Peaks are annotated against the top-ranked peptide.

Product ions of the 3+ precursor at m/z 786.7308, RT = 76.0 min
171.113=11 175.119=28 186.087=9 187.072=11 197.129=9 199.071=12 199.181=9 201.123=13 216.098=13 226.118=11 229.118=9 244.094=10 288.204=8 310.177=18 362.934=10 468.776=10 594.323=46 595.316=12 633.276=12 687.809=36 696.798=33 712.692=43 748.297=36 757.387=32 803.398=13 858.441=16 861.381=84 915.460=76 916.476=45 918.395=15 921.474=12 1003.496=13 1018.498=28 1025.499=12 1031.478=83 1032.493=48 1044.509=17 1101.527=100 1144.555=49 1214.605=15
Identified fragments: y_2 +YK (310.177) | y_5 +GQV (594.323) | y_6 +Y (757.387) | y_7 +T (858.441) | y_8 +G (915.460) | y_9 +E (1044.509) | y_10 +G (1101.527) | y_11 +I (1214.605) | b_5 (633.276) | b_6 +D (748.297) | b_7 +I (861.381) | b_9 +IG (1031.478) | b_10 +I (1144.555) | a_9 (1003.496) | int(IG) (171.113) | int(GQ) (186.087) | int(GE) (187.072) | int(DI-CO) (201.123) | int(DI) (229.118) | int(GEG) (244.094)
Matches:
  C[+39.9949]VDKFDIIGIIGEGTYGQVYK [70%]

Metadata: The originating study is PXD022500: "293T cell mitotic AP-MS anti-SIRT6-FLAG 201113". The biological source of the sample is Homo sapiens. Sample conditions: strain: HEK293T; material: cells; treatment: paclitaxel (mitotic arrest); time: mitosis; medium: DMEM with 10% fetal bovine serum; extract: anti-FLAG immunoprecipitation, in-gel digest. Peptides were generated by digestion with trypsin. Instrument: Q Exactive HF (fragmentation by HCD).